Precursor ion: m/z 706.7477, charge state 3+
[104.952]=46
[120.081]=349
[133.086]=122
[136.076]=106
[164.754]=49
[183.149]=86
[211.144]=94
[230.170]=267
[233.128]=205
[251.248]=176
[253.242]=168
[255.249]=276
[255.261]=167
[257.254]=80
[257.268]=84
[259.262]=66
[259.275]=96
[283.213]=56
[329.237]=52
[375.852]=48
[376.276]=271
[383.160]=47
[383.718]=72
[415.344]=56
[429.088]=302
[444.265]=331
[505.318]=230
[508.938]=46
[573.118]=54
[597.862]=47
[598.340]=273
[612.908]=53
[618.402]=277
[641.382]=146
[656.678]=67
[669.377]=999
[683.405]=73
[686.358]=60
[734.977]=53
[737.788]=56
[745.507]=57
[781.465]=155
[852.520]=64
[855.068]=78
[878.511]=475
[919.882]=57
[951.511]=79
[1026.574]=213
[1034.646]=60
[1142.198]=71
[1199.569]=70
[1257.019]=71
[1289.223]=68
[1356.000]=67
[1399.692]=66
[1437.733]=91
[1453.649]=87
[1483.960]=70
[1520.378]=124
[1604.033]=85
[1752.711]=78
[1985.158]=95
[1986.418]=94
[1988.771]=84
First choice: [TMT6plex]-VDPGAPLFITPYLEK[TMT6plex] (confidence 0.99)
Calculated mass: 2117.2178 Da | Bond coverage: 10 of 14 | Protein match: Probable serine carboxypeptidase CPVL (A0A3Q2E5B4) | Position in protein: 43-57 | Protein's organism: Cyprinodon variegatus | Termini: one end was not made by the enzyme | Order taken from the database: P3-G4, P6-F8, I9-T10
Peak identities: F immonium 120.081 | Y immonium 136.076 | int(PL-CO) 183.149 | int(PL) 211.144 | whole tag 230.170 | b1 329.237 | y1 376.276 | b2 444.265 | y2 505.318 | b4 598.340 | y3 618.402 | a5 641.382 | b5 669.377 | y4 781.465 | y5 878.511 | b8 1026.574

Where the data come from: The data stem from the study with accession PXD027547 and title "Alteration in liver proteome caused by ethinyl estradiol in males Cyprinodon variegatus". The sample was obtained from Cyprinodon variegatus. The sample: run type: fraction series; material: liver; sex: male; TMT mix: 5 ethinyl estradiol 100 ng/L pools and 5 solvent control (DMSO) pools; time: 7 days exposure. Proteins were proteolysed with trypsin. The instrument was LTQ Orbitrap Elite.